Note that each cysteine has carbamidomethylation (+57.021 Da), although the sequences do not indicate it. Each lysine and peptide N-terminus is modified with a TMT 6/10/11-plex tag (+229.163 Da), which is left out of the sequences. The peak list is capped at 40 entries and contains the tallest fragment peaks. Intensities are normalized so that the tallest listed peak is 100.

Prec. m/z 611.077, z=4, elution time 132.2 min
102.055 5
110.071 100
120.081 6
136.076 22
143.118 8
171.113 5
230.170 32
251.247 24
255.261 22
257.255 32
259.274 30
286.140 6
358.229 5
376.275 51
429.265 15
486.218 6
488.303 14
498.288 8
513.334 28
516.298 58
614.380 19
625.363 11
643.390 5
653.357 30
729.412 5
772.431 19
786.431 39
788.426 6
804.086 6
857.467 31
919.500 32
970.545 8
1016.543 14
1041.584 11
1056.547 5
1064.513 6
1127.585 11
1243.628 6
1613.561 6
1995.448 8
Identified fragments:
| m/z | ion |
|---|---|
| 376.28 | y1 |
| 513.33 | y2 |
| 614.38 | y3 |
| 729.41 | y4 |
| 786.43 | y5 |
| 857.47 | y6 |
| 970.55 | y7 |
| 1041.58 | y8 |
| 358.23 | b2 |
| 429.27 | b3 |
| 516.30 | b4 |
| 653.36 | b5 |
| 498.29 | b4-H2O |
| 488.30 | a4 |
| 625.36 | a5 |
| 143.12 | GI-CO internal |
| 171.11 | GI internal |
| 286.14 | IGD internal |
| 102.06 | imm. E |
| 110.07 | imm. H |
| 136.08 | imm. Y |
| 230.17 | whole tag |
Candidate: AGASHYGIGDLEALAGDTHK - firm
Elemental formula: C101[13C]8H171N27[15N]2O34; Calculated monoisotopic mass: 2440.2752 Da; Matched intensity: 68%; Bonds covered: 12 of 19; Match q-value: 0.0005; Protein: Peptidase S9 prolyl oligopeptidase catalytic domain-containing protein (MGAL_10B015436, A0A8B6CZV8); Precursor neutral mass: 2440.279 Da; Order not fixed by the main ion series: A1-G2, Y6-E12

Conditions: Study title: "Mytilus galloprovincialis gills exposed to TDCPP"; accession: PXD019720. The sample was prepared from Mytilus galloprovincialis. Sample details: run type: fraction series; material: gills; mixed conditions: control, solvent control (acetone) and TDCPP 10 µg/L at 7 and 28 days; extract: high pH reversed-phase peptide fraction; fraction: fraction 4. Enzyme: trypsin. Spectra from LTQ Orbitrap Elite.